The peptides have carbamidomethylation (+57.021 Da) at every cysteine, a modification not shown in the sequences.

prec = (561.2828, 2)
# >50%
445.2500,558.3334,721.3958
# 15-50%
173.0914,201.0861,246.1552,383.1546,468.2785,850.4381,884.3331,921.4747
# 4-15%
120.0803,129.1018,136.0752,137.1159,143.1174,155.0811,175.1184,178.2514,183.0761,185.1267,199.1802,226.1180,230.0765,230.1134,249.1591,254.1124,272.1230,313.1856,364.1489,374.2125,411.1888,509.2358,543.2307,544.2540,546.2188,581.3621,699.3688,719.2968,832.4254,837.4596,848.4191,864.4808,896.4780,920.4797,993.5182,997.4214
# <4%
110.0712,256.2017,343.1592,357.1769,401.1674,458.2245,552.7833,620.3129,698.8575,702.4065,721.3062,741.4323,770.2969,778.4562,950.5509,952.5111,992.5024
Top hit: EAAEYIAQAR
How sure: 0.99
Mods: none | Molecular formula: C48H76N14O17 | Monoisotopic mass: 1120.5513 Da | Bond coverage: 9 of 9 | Protein match: Peroxisomal biogenesis factor 3 (PEX3, P56589) | Location: 44-53 | Protein's organism: Homo sapiens | Order taken from the database: none
Peak labels: 721.3958 (y_6) | 558.3334 (y_5) | 445.2500 (y_4) | 921.4747 (y_8) | 850.4381 (y_7) | 201.0861 (b_2) | 383.1546 (b_4-H2O) | 246.1552 (y_2) | 173.0914 (a_2) | 272.1230 (b_3) | 175.1184 (y_1) | 364.1489 (internal-AEY) | 185.1267 (internal-IA) | 374.2125 (y_3) | 136.0752 (imm(Y)) | 254.1124 (b_3-H2O) | 183.0761 (b_2-H2O) | 546.2188 (b_5-H2O) | 832.4254 (y_7-H2O) | 313.1856 (internal-IAQ) | 401.1674 (b_4) | 992.5024 (y_9)

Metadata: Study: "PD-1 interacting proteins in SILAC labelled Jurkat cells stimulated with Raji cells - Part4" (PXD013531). The sample is from Homo sapiens. Jurkat-PD-1-OST cells mixed with SILAC heavy (Lys8/Arg10) Raji cells plus SEE, lysed in n-dodecyl-β-maltoside, Strep-Tactin affinity purification, trypsin digestion; Orbitrap Fusion Lumos HCD data-dependent acquisition. Experimental condition: strain: Jurkat T cells with heavy-labelled Raji B cells; material: PD-1-OST affinity-purified complexes from cell lysate; extract: Strep-Tactin affinity purification. The proteins underwent trypsin digestion. Measured on Orbitrap Fusion Lumos. The peak lists were processed by MaxQuant, which moves fragments of known charge to their 1+ m/z.